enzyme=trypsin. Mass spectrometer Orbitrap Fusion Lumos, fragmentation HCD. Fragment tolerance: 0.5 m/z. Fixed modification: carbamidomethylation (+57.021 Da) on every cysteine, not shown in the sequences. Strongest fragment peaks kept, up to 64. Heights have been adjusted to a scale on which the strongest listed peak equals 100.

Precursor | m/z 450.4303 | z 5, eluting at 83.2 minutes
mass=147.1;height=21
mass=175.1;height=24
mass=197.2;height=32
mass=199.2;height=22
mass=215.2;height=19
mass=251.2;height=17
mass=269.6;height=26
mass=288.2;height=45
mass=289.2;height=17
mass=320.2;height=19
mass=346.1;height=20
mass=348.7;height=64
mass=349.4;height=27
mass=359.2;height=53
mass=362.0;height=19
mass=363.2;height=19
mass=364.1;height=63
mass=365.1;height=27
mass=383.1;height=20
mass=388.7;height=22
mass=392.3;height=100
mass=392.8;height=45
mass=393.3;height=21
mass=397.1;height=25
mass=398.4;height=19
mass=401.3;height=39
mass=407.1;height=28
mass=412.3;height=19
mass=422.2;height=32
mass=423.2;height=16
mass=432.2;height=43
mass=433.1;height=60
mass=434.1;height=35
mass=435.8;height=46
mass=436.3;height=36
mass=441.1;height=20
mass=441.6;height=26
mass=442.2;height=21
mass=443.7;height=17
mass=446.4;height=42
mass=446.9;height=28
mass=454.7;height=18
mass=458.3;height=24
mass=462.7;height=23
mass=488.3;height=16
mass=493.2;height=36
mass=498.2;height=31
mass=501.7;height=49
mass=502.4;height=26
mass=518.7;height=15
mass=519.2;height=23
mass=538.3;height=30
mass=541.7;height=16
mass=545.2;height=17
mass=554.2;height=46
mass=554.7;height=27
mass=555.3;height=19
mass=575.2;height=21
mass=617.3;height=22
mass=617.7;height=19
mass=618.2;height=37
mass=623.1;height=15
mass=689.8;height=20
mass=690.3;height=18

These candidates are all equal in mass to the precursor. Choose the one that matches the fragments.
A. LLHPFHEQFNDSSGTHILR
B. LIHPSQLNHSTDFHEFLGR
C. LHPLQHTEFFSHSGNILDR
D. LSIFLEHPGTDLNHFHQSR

Chosen: A (LLHPFHEQFNDSSGTHILR). Ion types: b and y; matched: 16 for A, 2 for B, 5 for C and 2 for D.

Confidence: 0.99
Identified fragments: 175.1 is y1 +R, 288.2 is y2 +L, 401.3 is y3 +I, 538.3 is y4 +H, 493.2 is y9 2+, 364.1 is b3 +LLH, 501.7 is b8 2+, 575.2 is b9 2+ +F, 422.2 is b10 3+ +N, 689.8 is b11 2+ +D, 199.2 is a2